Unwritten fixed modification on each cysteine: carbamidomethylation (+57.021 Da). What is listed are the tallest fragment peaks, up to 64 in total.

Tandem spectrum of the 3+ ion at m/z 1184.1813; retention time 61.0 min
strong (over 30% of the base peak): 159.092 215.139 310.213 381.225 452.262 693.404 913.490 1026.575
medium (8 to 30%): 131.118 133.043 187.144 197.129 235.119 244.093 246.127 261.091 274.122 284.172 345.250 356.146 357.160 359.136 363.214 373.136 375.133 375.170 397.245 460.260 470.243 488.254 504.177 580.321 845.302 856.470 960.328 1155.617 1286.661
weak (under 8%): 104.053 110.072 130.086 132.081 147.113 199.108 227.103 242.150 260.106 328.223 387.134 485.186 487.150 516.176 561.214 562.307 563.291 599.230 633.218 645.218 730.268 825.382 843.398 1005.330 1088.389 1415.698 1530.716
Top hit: LTICPEEENMDDQWMQDEMEIGYIQAPHK
Estimated confidence: 0.99
Competing matches: nothing close
Molecular formula: C151H228N38O53S4
Protein match: Protein-arginine deiminase type-4 (PADI4, Q9UM07)
Residues: 334-362
Neutral mass: 3549.522 Da
Order not shown by the fragments: L1-T2, P5-E7, E8-Q16
Peaks accounted for: 147.11 -> y1, 284.17 -> y2, 381.23 -> y3, 452.26 -> y4, 580.32 -> y5, 693.40 -> y6, 856.47 -> y7, 913.49 -> y8, 1026.58 -> y9, 1155.62 -> y10, 1286.66 -> y11, 1415.70 -> y12, 1530.72 -> y13, 215.14 -> b2, 328.22 -> b3, 488.25 -> b4, 843.40 -> b7, 130.09 -> y1-NH3, 363.21 -> y3-H2O, 563.29 -> y5-NH3, 197.13 -> b2-H2O, 310.21 -> b3-H2O, 470.24 -> b4-H2O, 825.38 -> b7-H2O, 187.14 -> a2, 460.26 -> a4, 199.11 -> PE-CO internal, 227.10 -> PE internal, 235.12 -> PH internal, 242.15 -> IQ internal, 244.09 -> EN internal, 246.13 -> IC-CO internal, 260.11 -> MQ internal, 261.09 -> EM internal, 274.12 -> IC internal, 356.15 -> PEE internal, 357.16 -> TIC-H2O internal, 373.14 -> EEN internal, 375.13 -> ENM internal, 375.17 -> TIC internal, 387.13 -> CPE internal, 485.19 -> PEEE internal, 504.18 -> EENM internal, 516.18 -> CPEE internal, 561.21 -> DQWM internal, 599.23 -> PEEEN internal, 730.27 -> PEEENM internal, 104.05 -> imm. M, 110.07 -> imm. H, 133.04 -> imm. C(cam), 159.09 -> imm. W

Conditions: The sample was sourced from Homo sapiens. The sample: clinical group: histologically normal; time: adult; material: monocytes; extract: basic reversed-phase peptide fractionation; method: basic reversed-phase fractionation, LTQ Orbitrap Velos; fraction: 01. Digestion of the proteins employed trypsin. Fragmentation was carried out by HCD.